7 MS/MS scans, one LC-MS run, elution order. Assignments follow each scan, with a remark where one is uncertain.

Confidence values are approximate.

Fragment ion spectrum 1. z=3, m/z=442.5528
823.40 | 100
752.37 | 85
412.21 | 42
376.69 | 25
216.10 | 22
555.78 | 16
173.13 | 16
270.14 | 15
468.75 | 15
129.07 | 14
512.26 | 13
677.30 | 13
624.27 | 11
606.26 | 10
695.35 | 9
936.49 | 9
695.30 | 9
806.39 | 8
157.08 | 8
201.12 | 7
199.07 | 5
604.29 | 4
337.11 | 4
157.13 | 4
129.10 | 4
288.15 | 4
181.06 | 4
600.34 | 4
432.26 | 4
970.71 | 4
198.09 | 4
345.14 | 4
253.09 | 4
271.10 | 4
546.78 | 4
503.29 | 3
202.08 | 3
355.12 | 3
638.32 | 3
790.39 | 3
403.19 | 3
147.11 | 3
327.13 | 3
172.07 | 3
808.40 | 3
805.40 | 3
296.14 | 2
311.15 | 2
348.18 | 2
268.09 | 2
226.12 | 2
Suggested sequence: TNSSIAGGGRYDK
Confidence: 99%
Other candidates: none close
Monoisotopic mass: 1324.6371 Da
Precursor error: -0.4 ppm
Observed mass: 1324.637 Da
Matched peaks:
ion	m/z
internal AG	129.07
y1-H2O	129.10
y1	147.11
internal GGG	172.07
internal SI-CO	173.13
b2-H2O	198.09
b2-NH3	199.07
internal SI	201.12
internal NS	202.08
b2	216.10
internal SSI-H2O	270.14
internal SSI	288.15
y6²⁺	348.18
y7²⁺	376.69
y8²⁺	412.21
y9²⁺	468.75
y10²⁺	512.26
y11-H2O²⁺	546.78
y11²⁺	555.78
y12-NH3²⁺	604.29
y5	638.32
y6	695.35
y7	752.37
y8-H2O	805.40
y8	823.40
y9	936.49

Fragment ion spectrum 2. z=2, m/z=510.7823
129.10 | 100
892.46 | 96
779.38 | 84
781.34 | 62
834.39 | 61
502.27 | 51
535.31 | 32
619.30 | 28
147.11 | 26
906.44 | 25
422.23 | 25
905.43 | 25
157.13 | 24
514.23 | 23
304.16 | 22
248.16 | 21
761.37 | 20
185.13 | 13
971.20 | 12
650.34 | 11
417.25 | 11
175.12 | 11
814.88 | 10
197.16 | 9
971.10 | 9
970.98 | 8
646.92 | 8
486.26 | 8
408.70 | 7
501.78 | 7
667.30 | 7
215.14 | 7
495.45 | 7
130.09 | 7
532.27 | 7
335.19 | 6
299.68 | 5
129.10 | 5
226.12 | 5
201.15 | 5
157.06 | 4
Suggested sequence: KLEDLSSTK
Confidence: 99%
Other candidates: none close
Monoisotopic mass: 1019.5499 Da
Precursor error: +0.2 ppm
Observed mass: 1019.550 Da
Matched peaks:
ion	m/z
y1-H2O	129.10
y1-NH3	130.09
y1	147.11
y2	248.16
y3	335.19
y4	422.23
b4	486.26
precursor-H2O²⁺	501.78
precursor-NH3²⁺	502.27
y5	535.31
y6	650.34
y7-H2O	761.37
y7	779.38
y8	892.46
Probably mixed in: IASQSDLER, charge 2, m/z 509.76; its peaks: y1 175.12, b2 185.13, y2 304.16, y3 417.25, y4 532.27, y5 619.30, y7 834.39, y8 905.43

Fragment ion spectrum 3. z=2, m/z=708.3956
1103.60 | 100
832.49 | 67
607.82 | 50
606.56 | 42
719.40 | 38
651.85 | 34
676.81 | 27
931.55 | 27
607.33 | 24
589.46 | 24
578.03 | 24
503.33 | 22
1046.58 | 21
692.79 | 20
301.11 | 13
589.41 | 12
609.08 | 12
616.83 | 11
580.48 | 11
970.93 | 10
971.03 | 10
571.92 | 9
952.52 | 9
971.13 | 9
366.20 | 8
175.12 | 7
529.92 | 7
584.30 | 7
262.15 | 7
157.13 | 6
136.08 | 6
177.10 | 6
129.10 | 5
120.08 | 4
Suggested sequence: IAQGDVLTDLKSR
Confidence: 99%
Other candidates: none close
Monoisotopic mass: 1414.7780 Da
Precursor error: -0.9 ppm
Observed mass: 1414.777 Da
Matched peaks:
ion	m/z
a2	157.13
y1	175.12
y2	262.15
internal QGD	301.11
y4	503.33
b6	584.30
y11-H2O²⁺	607.33
y11-NH3²⁺	607.82
y12²⁺	651.85
y6	719.40
y7	832.49
y8	931.55
y9	1046.58
y10	1103.60

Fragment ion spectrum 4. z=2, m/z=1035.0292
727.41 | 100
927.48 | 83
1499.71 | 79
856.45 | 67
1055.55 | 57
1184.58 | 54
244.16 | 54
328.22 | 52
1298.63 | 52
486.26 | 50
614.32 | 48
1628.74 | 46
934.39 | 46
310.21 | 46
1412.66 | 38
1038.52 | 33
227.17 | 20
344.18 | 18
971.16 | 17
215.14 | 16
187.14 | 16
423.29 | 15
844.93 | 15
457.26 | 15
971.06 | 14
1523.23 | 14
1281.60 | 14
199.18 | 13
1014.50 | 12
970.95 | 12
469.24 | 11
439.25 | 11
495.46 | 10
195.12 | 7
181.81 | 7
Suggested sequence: ILTLESNNEQAELQNQPK
Confidence: 99%
Other candidates: none close
Monoisotopic mass: 2068.0437 Da
Precursor error: +0.1 ppm
Observed mass: 2068.044 Da
Matched peaks:
ion	m/z
internal LT-CO	187.14
a2	199.18
internal LT	215.14
b2	227.17
y2	244.16
b3-H2O	310.21
b3	328.22
internal TLE	344.18
b4-H2O	423.29
internal LTLE	457.26
y4-NH3	469.24
y4	486.26
y5	614.32
y6	727.41
y7	856.45
y8	927.48
b9	1014.50
y9-NH3	1038.52
y9	1055.55
y10	1184.58
y11-NH3	1281.60
y11	1298.63
y12	1412.66
y13	1499.71
y14	1628.74

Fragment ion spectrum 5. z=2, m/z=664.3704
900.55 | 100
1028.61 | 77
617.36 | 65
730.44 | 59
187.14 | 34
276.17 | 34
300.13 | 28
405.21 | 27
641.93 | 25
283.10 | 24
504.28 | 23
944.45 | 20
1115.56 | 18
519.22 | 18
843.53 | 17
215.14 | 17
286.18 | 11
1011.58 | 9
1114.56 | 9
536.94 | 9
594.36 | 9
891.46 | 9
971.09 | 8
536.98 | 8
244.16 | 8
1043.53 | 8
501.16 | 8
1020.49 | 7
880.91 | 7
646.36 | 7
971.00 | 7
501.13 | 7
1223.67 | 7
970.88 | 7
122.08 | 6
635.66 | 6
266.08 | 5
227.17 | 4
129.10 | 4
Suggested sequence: NGQQGLILVETR
Confidence: 99%
Other candidates: none close
Monoisotopic mass: 1326.7256 Da
Precursor error: +0.5 ppm
Observed mass: 1326.726 Da
Matched peaks:
ion	m/z
internal LI	227.17
y2	276.17
b3-NH3	283.10
b3	300.13
y3	405.21
y4	504.28
y5	617.36
y6	730.44
y7	843.53
y8	900.55
y9-NH3	1011.58
y9	1028.61

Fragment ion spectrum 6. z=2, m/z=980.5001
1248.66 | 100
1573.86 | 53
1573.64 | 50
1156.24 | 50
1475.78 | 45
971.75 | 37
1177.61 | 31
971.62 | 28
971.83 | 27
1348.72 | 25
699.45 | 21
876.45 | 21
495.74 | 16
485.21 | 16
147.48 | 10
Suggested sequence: APQGMQVASTLTNSTLNAR
Confidence: 60%
Other candidates: anything else 40%
Observed mass: 1958.986 Da
Matched peaks:
ion	m/z
b5	485.21
y8	876.45
y11	1177.61
y12	1248.66
y14	1475.78

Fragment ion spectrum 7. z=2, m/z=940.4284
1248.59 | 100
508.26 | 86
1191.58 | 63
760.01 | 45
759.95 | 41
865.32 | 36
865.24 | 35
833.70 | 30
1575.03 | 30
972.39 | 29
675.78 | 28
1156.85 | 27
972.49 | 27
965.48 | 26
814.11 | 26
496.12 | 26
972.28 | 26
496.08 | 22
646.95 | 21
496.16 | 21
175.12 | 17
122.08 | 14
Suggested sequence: LNSDDSGPESEQIFWR
Confidence: 90%
Other candidates: none close
Monoisotopic mass: 1878.8384 Da
Precursor error: +2.0 ppm
Observed mass: 1878.842 Da
Matched peaks:
ion	m/z
y1	175.12
y3	508.26
y7	965.48
y9	1191.58
y10	1248.59

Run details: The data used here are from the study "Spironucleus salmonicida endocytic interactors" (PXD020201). The material is from Spironucleus salmonicida. Native anti-HA co-immunoprecipitation from wild-type and HA-CHC transgenic S. salmonicida trophozoites without cross-linking; SDS-PAGE, Instant blue staining, in-gel trypsin digestion; label-free LC-MS/MS on Orbitrap Fusion Lumos; Scaffold spectral-count filtering. Sample conditions: extract: native anti-HA co-immunoprecipitation eluate. The proteins underwent trypsin digestion. Mass spectrometer used: Orbitrap Fusion Lumos.